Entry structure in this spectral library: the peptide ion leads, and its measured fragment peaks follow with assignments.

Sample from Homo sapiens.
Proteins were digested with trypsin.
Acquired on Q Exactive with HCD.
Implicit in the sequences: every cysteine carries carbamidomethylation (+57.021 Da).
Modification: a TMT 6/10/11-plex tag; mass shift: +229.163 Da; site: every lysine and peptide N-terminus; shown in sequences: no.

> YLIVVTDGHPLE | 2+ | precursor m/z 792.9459
peak 101.07 / 3
peak 102.06 / 12 <immonium E>
peak 104.05 / 5
peak 110.07 / 100 <immonium H>
peak 120.08 / 25
peak 136.08 / 40 <immonium Y>
peak 158.09 / 3
peak 159.09 / 4
peak 167.09 / 5
peak 173.15 / 4
peak 175.12 / 14
peak 176.16 / 4
peak 183.15 / 36
peak 186.15 / 3
peak 187.07 / 6
peak 188.16 / 4
peak 201.12 / 3
peak 211.14 / 23
peak 213.09 / 6
peak 230.17 / 68 <cleaved tag>
peak 235.12 / 5
peak 243.13 / 6 <y2-H2O>
peak 245.08 / 4
peak 248.18 / 5
peak 261.14 / 10 <y2>
peak 263.69 / 23
peak 264.11 / 4
peak 282.12 / 5
peak 293.11 / 6
peak 328.11 / 5
peak 331.22 / 4
peak 344.25 / 7
peak 350.21 / 5
peak 358.20 / 17 <y3>
peak 365.24 / 6 <a1>
peak 376.28 / 39
peak 377.20 / 4
peak 383.17 / 4
peak 386.27 / 14
peak 393.23 / 18 <b1>
peak 416.23 / 8
peak 425.71 / 19
peak 435.27 / 6
peak 473.33 / 57
peak 475.34 / 7
peak 477.25 / 3 <y4-H2O>
peak 478.32 / 4 <a2>
peak 506.32 / 25 <b2>
peak 529.32 / 5
peak 532.37 / 14
peak 552.35 / 11
peak 561.27 / 4
peak 572.40 / 7
peak 619.40 / 31 <b3>
peak 699.41 / 5
peak 702.47 / 4
peak 718.47 / 28 <b4>
peak 753.39 / 4
peak 781.39 / 7
peak 817.54 / 14 <b5>
peak 900.57 / 3 <b6-H2O>
peak 918.59 / 5 <b6>
peak 953.44 / 11
peak 1090.64 / 4 <b8>
ID confidence: confident, 99%